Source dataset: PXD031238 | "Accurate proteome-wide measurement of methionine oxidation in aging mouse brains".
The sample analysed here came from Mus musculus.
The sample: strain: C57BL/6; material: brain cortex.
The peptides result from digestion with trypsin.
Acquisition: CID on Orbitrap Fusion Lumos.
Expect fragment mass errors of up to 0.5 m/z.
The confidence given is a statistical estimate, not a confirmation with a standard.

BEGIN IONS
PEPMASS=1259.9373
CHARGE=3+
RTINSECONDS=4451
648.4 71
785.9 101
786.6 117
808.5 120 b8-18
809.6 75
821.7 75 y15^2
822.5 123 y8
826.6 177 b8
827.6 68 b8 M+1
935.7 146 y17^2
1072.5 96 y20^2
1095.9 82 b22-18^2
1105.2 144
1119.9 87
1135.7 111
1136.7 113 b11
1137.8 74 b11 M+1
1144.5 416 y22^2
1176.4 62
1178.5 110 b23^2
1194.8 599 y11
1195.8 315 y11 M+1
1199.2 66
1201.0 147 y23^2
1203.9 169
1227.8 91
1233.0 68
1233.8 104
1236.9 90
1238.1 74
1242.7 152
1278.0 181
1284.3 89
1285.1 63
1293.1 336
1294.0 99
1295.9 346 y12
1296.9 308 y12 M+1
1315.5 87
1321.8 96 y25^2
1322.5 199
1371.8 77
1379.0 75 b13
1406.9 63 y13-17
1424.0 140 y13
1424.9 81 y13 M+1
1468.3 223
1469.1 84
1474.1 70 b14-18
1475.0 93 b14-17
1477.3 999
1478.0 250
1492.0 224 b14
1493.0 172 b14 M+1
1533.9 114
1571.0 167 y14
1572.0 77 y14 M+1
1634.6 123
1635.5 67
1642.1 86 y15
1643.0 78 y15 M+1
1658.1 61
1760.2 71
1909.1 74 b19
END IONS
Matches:
- GQYYGGSLPNVNQIGSSSVDLAFQTPFQSSGLDTSR, fairly confident, 90%
Modifications: none
Error: -0.5 ppm
Matched intensity: 51%
Backbone bonds with an ion: 12 of 35
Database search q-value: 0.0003
Species: Mus musculus
Neutral mass: 3776.790 Da
Residues whose order the peaks leave open: G1-L8, P9-V11, N12-Q13, G15-S16, S17-V19, D20-L21, P26-Q28, S29-R36